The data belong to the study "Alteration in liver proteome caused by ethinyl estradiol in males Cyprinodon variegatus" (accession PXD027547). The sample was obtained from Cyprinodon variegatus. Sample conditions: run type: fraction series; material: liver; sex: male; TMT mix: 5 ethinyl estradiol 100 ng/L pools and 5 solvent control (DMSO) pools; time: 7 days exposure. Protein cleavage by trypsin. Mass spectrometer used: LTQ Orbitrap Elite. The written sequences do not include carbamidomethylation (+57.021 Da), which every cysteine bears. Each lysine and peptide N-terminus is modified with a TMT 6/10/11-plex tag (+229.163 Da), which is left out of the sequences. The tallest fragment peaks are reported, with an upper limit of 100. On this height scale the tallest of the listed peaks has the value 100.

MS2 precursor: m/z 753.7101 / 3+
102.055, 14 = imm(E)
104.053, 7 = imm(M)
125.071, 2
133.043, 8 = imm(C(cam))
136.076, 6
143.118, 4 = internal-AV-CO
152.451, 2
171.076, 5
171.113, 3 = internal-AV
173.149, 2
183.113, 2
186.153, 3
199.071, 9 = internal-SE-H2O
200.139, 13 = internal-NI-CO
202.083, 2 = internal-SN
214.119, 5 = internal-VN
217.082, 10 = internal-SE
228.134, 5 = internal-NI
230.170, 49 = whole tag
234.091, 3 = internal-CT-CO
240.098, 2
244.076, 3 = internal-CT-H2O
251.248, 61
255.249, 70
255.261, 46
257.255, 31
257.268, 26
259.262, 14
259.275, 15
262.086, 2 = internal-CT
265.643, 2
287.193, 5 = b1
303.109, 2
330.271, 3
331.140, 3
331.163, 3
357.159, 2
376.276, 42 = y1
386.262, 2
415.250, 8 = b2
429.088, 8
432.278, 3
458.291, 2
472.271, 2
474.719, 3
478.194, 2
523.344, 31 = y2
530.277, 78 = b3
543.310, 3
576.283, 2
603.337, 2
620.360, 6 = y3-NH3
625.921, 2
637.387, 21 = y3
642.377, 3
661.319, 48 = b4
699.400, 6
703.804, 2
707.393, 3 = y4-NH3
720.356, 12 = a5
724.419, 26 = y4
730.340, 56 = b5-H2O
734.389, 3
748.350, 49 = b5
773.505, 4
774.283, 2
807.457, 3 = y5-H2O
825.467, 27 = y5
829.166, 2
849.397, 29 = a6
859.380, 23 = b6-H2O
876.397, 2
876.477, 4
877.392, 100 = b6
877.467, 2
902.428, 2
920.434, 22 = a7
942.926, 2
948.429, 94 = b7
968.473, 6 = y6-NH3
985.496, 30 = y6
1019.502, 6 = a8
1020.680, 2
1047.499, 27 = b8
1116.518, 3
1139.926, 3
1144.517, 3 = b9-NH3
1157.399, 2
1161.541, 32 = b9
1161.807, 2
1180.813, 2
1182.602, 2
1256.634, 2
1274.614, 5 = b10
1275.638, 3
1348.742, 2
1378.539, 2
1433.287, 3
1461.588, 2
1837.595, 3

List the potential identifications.
- GQDMSEAVNICTSNFK | 99%